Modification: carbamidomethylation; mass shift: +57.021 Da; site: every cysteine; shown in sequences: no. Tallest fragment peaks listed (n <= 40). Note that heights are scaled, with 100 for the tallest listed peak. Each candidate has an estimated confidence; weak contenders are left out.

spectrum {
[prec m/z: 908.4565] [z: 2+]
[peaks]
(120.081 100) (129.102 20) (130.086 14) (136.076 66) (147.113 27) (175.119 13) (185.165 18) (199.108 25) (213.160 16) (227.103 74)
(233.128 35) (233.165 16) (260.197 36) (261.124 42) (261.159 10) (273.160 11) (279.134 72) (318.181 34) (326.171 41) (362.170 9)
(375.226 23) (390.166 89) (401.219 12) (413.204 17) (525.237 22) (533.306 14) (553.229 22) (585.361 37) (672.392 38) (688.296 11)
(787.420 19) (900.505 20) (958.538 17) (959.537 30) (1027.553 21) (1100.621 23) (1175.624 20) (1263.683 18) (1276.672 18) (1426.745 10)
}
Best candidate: YPEYYSIIDSPIDLK
Probability correct: 99%
Elemental formula: C86H126N16O27 | Theoretical neutral mass: 1814.8978 Da | Precursor error: +0.3 ppm | Intensity explained: 63% | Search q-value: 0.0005 | Order not fixed by the main ion series: Y1-P2, S6-I7, P11-I12
What each peak is: y1 147.11, y2 260.20, y3 375.23, y5 585.36, y6 672.39, y7 787.42, y8 900.51, y10 1100.62, y11 1263.68, y12 1426.75, b2 261.12, b3 390.17, b4 553.23, y1-18 129.10, y1-17 130.09, a2 233.13, a3 362.17, a4 525.24, int(PE-28) 199.11, int(PE) 227.10, int(PID) 326.17, int(IDSP) 413.20, Y immonium 136.08

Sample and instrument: Organisms in this study: Spodoptera frugiperda and Trichoplusia ni. Recorded for this sample: strain: Sf21; material: cells; extract: tryptic peptides, high pH reversed-phase prefractionated; method: MaxQuant Andromeda peak list, HCD FTMS. The protease used was trypsin. Fragment peaks have been charge-reduced to 1+ wherever their charge could be determined.